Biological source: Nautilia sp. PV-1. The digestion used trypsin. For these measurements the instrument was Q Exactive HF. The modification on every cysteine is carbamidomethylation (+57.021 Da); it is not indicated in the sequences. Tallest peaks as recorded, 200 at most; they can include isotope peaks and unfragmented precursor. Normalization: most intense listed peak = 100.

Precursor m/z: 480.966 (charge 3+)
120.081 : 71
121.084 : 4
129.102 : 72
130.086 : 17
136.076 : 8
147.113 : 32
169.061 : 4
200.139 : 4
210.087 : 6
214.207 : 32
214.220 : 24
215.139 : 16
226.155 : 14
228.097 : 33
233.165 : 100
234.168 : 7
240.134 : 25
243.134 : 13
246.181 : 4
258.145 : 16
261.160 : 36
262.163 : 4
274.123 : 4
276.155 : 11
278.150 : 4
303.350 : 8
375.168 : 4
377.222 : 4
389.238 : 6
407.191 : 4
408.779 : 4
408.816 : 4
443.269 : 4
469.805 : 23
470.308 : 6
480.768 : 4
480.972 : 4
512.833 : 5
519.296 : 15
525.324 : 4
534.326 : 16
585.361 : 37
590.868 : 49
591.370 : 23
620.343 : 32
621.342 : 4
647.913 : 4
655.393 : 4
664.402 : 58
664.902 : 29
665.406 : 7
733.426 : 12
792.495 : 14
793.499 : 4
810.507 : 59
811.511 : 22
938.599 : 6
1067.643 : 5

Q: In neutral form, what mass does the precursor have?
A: Mass (neutral) 1439.876 Da, computed as (m/z − 1.00728) × 3.

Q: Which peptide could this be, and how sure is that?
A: IFLEKPKPVIEK (confidence 99%)

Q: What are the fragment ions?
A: 147.113 is y1, 276.155 is y2, 389.238 is y3, 585.361 is y5, 810.507 is y7, 938.599 is y8, 469.805 is y8^2, 1067.643 is y9, 534.326 is y9^2, 590.868 is y10^2, 664.402 is y11^2, 443.269 is y11^3, 261.160 is b2, 129.102 is y1-H2O, 130.086 is y1-NH3, 258.145 is y2-H2O, 792.495 is y7-H2O, 525.324 is y9-H2O^2, 655.393 is y11-H2O^2, 233.165 is a2, 215.139 is internal-LE-CO, 226.155 is internal-KP, 243.134 is internal-LE, 120.081 is imm. F, 121.084 is imm. F 13C, 234.168 is a2 13C, 262.163 is b2 13C, 470.308 is y8^2 13C, 591.370 is y10^2 13C, 664.902 is y11^2 13C, 665.406 is y11^2 13C2, 793.499 is y7-H2O 13C, 811.511 is y7 13C